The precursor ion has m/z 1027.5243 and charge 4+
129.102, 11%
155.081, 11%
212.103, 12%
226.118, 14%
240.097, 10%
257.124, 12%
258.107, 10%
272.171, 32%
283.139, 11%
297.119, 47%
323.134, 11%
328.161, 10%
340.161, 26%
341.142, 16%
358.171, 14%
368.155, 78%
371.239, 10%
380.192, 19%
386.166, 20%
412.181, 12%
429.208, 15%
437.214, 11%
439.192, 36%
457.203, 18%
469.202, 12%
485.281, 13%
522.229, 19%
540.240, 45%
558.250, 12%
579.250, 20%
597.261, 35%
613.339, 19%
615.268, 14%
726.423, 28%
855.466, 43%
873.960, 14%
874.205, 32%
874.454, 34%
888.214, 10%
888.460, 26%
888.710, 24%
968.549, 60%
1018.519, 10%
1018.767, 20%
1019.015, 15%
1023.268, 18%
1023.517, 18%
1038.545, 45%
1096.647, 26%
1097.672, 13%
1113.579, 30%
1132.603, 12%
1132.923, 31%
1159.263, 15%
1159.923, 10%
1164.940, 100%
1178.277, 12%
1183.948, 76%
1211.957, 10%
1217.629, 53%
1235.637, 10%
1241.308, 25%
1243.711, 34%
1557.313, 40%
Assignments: 272.17 = y(2) +PR, 371.24 = y(3) +V, 485.28 = y(4) +N, 613.34 = y(5) +Q, 726.42 = y(6) +L, 855.47 = y(7) +E, 968.55 = y(8) +L, 1096.65 = y(9) +K, 1243.71 = y(10) +F, 1557.31 = y(26)++, 1038.55 = y(26)+++, 1113.58 = y(28)+++ +PQ, 1164.94 = y(30)+++ +PG, 1183.95 = y(31)+++ +G, 1217.63 = y(32)+++ +T, 1241.31 = y(33)+++ +A, 258.11 = b(3) +EGA, 386.17 = b(5) +GA, 457.20 = b(6) +A, 558.25 = b(7) +T, 615.27 = b(8) +G, 240.10 = b(3)-H2O, 297.12 = b(4)-H2O, 368.16 = b(5)-H2O, 439.19 = b(6)-H2O, 540.24 = b(7)-H2O, 597.26 = b(8)-H2O, 358.17 = a(5), 429.21 = a(6), 1023.27 = prec-NH3++++, 155.08 = int(GP), 212.10 = int(GPG), 226.12 = int(PQ), 257.12 = int(GAGA), 283.14 = int(GPQ), 380.19 = int(PGPQ), 1023.52 = prec-NH3++++ M+1
Sequence: EGAGAATGPGPQPGLYSYIRDDLFTSEIFKLELQNVPR, probability 90%
Elemental formula: C185H284N48O58
Calculated monoisotopic mass: 4106.0749 Da
Share of listed intensity explained: 71%
From protein: tRNA (uracil-5-)-methyltransferase homolog A (TRMT2A, Q8IZ69)

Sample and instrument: Source organism: Homo sapiens. Digestion protease: trypsin. The peptide ions were fragmented by HCD.